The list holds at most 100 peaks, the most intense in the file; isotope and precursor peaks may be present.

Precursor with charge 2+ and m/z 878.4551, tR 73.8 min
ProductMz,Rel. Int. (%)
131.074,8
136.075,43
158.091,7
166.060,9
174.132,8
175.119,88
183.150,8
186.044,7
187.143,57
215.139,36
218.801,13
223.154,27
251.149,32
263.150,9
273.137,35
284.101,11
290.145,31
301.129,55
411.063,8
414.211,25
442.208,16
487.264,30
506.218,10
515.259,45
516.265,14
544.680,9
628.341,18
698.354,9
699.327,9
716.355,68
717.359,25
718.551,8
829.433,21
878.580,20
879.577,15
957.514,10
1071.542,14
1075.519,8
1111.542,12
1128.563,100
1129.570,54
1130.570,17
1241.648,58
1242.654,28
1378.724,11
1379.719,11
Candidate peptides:
- TIYHLGNQLPISEDR: 99%
Chemical formula: C77H122N22O25 | Matched intensity: 83% | Cleavages seen: 10 of 14 | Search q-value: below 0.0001 | Protein's organism: Proteus mirabilis | Precursor neutral mass: 1754.896 Da | Order not fixed by the main ion series: T1-I2, N7-Q8, P10-I11, S12-E13
Ions assigned: 136.075 Imm-Y | 158.091 y1-NH3 | 175.119 y1 | 187.143 a2 | 215.139 b2 | 223.154 HL-CO internal | 251.149 HL internal | 290.145 y2 | 301.129 YH internal | 414.211 IYH internal | 487.264 a4 | 506.218 y4 | 515.259 b4 | 516.265 b4 isotope | 628.341 b5 | 698.354 y6-H2O | 699.327 y6-NH3 | 716.355 y6 | 717.359 y6 isotope | 829.433 y7 | 1071.542 y9 | 1111.542 y10-NH3 | 1128.563 y10 | 1129.570 y10 isotope | 1130.570 y10 2nd isotope | 1241.648 y11 | 1242.654 y11 isotope | 1378.724 y12 | 1379.719 y12 isotope

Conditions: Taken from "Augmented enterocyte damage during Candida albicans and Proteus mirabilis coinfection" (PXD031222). Species listed for the study: Candida albicans and Proteus mirabilis HI4320. Digestion enzyme: trypsin. Instrument = Q Exactive HF.